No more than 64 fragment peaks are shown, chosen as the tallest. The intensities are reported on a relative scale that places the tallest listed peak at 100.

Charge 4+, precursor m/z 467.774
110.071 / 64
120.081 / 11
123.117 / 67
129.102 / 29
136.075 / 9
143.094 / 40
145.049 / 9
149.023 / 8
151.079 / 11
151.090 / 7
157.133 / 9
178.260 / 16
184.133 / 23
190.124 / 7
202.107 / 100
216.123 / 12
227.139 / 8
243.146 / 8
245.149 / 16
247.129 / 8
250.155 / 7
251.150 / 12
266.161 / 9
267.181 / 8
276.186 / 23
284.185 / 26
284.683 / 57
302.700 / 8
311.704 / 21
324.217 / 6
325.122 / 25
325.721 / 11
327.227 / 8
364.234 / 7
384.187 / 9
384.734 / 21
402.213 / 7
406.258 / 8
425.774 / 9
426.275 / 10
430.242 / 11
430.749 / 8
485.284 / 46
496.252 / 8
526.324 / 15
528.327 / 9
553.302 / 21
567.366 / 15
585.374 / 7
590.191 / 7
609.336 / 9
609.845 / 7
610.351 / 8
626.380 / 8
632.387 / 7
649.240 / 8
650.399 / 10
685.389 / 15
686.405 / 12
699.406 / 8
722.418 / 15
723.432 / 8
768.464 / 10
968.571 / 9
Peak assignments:
110.071: H immonium
553.302: y_10²⁺
686.405: b_13²⁺
650.399: b_6
266.161: b_2
384.187: y_3
723.432: y_6
430.749: y_7²⁺
247.129: y_2
610.351: y_5
632.387: b_6-H2O
609.845: y_11²⁺
190.124: b_3²⁺
Rank 1: HKLSLAISASHLILHID
Probability correct: 99%
Modified residues: none | Chemical formula: C85H142N24O23 | Bond coverage: 10 of 16 | Protein match: Protein kinase C-binding protein NELL2 (NELL2, Q99435) | Position in protein: 151-167 | Order not shown by the fragments: H1-K2, S4-A6, S8-S10, I16-D17

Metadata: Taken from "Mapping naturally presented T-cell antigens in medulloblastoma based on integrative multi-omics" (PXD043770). The biological material was derived from Homo sapiens. The peptides were measured without protease digestion. Mass spectrometer: Orbitrap Fusion Lumos. Fragmentation method: HCD.